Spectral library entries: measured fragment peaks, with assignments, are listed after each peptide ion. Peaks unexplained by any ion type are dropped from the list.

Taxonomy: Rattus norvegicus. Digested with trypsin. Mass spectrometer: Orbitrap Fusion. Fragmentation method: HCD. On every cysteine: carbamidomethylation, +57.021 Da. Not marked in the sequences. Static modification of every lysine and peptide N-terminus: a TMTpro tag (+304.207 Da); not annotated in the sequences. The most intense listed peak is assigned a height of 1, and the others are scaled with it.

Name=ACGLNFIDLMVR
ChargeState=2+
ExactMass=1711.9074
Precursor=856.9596
# peak_mz	norm. int.	label
120.081	0.069	F immonium
158.092	0.039	y1-NH3
175.119	0.316	y1
203.121	0.023	internal-MV-CO
217.137	0.021	internal-LM-CO
231.116	0.020	internal-MV
234.124	0.024	internal-NF-CO
245.132	0.035	internal-LM
257.161	0.106	y2-NH3
262.118	0.026	internal-NF
274.187	0.043	y2
305.214	0.093	whole tag
331.144	0.021	internal-CGL
348.257	0.109	a1
376.187	0.041	internal-FID
376.252	0.189	b1
388.202	0.041	y3-NH3
405.228	0.052	y3
445.186	0.029	internal-CGLN
490.230	0.030	internal-NFID
501.285	0.036	y4-NH3
508.287	0.034	a2
518.312	1.000	y4
536.282	0.065	b2
593.303	0.093	b3
616.312	0.039	y5-NH3
633.339	0.070	y5
678.393	0.047	a4
706.388	0.091	b4
746.423	0.025	y6
820.430	0.161	b5
893.492	0.045	y7
939.504	0.024	a6
967.499	0.091	b6
990.508	0.042	y8-NH3
1007.533	0.043	y8
1080.584	0.024	b7
1120.618	0.022	y9
1177.640	0.053	y10
1195.609	0.105	b8
1308.694	0.025	b9
1337.670	0.096	y11
//
Probability correct: 0.99

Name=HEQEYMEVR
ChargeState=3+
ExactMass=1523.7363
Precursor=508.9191
# peak_mz	norm. int.	label
136.076	0.252	Y immonium
158.092	0.177	y1-NH3
175.119	0.575	y1
221.640	0.645	b1++
240.098	0.169	internal-EQ-H2O
257.161	0.168	y2-NH3
258.108	0.089	internal-EQ
261.090	0.164	internal-ME
265.118	0.051	internal-EY-CO
267.116	0.083	internal-YM-CO
274.187	0.849	y2
286.161	0.273	b2++
293.113	0.060	internal-EY
295.111	0.059	internal-YM
305.214	0.301	whole tag
350.191	0.471	b3++
403.230	0.245	y3
406.198	0.087	b4-NH3++
414.278	0.468	a1
414.712	0.325	b4++
424.153	0.098	internal-EYM
442.273	1.000	b1
487.730	0.052	b5-NH3++
496.243	0.089	b5++
517.244	0.056	y4-NH3
534.270	0.412	y4
543.320	0.061	a2
571.315	0.407	b2
697.333	0.483	y5
699.374	0.049	b3
808.365	0.089	y6-H2O
826.376	0.347	y6
937.408	0.146	y7-NH3
954.434	0.176	y7
1083.476	0.134	y8
//
Probability correct: 0.99